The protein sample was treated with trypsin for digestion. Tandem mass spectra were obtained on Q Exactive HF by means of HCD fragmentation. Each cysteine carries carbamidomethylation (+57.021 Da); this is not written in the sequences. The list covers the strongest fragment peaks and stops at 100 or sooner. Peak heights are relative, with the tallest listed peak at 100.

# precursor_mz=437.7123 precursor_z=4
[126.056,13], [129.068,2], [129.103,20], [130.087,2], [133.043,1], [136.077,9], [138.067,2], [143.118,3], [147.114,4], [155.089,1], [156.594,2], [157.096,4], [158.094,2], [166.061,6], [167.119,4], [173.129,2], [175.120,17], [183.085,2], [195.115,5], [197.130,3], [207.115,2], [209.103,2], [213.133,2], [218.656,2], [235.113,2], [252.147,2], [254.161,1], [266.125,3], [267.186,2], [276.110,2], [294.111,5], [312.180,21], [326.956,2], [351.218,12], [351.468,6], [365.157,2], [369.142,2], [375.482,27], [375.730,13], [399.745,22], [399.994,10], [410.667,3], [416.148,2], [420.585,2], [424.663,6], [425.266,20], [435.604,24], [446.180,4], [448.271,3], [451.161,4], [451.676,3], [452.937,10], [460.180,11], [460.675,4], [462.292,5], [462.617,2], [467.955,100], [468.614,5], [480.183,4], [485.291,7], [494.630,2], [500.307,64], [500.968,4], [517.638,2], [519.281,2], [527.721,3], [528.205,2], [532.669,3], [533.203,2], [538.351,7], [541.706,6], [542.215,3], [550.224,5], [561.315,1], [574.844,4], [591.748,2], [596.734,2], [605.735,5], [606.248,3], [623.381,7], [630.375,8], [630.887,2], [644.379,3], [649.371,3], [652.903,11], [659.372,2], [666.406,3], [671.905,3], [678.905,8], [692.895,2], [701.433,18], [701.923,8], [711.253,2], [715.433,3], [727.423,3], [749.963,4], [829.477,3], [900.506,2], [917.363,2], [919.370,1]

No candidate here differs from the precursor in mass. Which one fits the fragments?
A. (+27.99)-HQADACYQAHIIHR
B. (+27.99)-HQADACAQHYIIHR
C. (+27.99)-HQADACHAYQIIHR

Candidate C.

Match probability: 0.85
Interpreted peaks:
y1 +R 175.120
y2 +H 312.180
y2^2 156.594
y3 +I 425.266
y3^2 213.133
y4 +I 538.351
y5 +Q 666.406
y6 +Y 829.477
y7 +A 900.506
y8^2 +H 519.281
b1 +(+27.99)-H 166.061
b3 +QA 365.157
b3^2 183.085
b4 +D 480.183
b5^2 +A 276.110
b6 +C 711.253
b7^2 +H 424.663
b8^2 +A 460.180
b9^2 +Y 541.706
b10^2 +Q 605.735
y1-NH3 158.094
y5-NH3 649.371
b5-H2O 533.203
b7-NH3^2 416.148
b10-H2O^2 596.734
a1 138.067
a2 266.125
immonium C(cam) 133.043
immonium Y 136.077